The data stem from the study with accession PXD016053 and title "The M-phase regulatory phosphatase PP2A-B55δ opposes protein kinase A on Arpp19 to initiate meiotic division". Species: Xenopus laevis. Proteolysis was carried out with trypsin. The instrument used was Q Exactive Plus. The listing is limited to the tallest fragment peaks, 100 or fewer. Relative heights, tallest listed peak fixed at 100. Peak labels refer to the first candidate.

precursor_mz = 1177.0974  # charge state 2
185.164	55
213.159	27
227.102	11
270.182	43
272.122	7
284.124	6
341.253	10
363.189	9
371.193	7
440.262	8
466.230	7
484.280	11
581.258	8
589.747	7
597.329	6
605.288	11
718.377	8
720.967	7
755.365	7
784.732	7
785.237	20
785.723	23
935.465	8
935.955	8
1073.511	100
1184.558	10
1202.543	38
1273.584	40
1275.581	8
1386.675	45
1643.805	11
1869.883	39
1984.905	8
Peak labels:
y3	363.189
y5	605.288
y6	718.377
y9	1073.511
y10	1202.543
y11	1273.584
y12	1386.675
y15	1643.805
y17	1869.883
y17^2	935.465
y18	1984.905
b2	213.159
b3	270.182
b5	484.280
y10-18	1184.558
a2	185.164
PE internal	227.102
GVD internal	272.122
PEG internal	284.124
VGVD internal	371.193
Candidate: IVGVDPEGSILAEPEELNQTDK
Match confidence: 0.99
Modified residues: none; Chemical formula: C101H165N25O39; Mass error: +4.5 ppm; Explained intensity: 80%; Measured neutral mass: 2352.180 Da; Order taken from the database: I1-V2, P6-E7, G8-I10, P14-E16, N18-Q19, T20-K22